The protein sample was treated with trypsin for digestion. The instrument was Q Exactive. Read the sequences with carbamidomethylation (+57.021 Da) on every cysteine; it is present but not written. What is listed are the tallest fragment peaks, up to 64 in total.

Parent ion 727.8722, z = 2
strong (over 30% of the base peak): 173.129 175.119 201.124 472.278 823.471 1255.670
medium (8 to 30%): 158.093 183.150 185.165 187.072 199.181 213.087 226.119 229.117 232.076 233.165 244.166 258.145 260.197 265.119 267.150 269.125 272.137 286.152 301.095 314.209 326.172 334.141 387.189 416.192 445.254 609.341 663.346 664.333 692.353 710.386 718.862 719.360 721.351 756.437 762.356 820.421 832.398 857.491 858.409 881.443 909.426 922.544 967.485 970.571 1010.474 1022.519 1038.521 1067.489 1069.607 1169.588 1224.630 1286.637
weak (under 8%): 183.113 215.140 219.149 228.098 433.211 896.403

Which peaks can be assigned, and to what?
175.119 is y1; 445.254 is y4; 762.356 is y7; 909.426 is y8; 1022.519 is y9; 1169.588 is y10; 663.346 is y11^2; 286.152 is b2; 433.211 is b3; 881.443 is b7; 1010.474 is b8; 1067.489 is b9; 158.093 is y1-NH3; 272.137 is y2-NH3; 269.125 is b2-NH3; 416.192 is b3-NH3; 718.862 is precursor-H2O^2; 719.360 is precursor-NH3^2

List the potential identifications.
ERFLFGMEGVNR [99%]